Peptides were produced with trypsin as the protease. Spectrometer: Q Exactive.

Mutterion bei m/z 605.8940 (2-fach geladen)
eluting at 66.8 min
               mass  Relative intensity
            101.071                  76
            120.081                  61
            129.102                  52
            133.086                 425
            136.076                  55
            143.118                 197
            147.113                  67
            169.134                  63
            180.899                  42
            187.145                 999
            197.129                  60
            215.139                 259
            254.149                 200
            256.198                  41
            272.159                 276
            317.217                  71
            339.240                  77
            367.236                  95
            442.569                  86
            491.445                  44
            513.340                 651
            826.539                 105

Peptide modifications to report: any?
Negative.

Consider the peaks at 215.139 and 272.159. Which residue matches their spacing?
The spacing of 57.020 matches glycine (G), whose residue mass is 57.021.

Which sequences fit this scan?
TLGISLIPVGIK, probability 0.99

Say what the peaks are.
* 147.113 = y1 +K
* 317.217 = y3 +GI
* 513.340 = y5 +PV
* 826.539 = y8 +SLI
* 215.139 = b2 +TL
* 272.159 = b3 +G
* 129.102 = y1-H2O
* 197.129 = b2-H2O
* 254.149 = b3-H2O
* 367.236 = b4-H2O
* 187.145 = a2

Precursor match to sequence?
Against the calculated m/z of 605.8921, the error is +3.1 ppm.

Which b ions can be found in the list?
b2 and b3.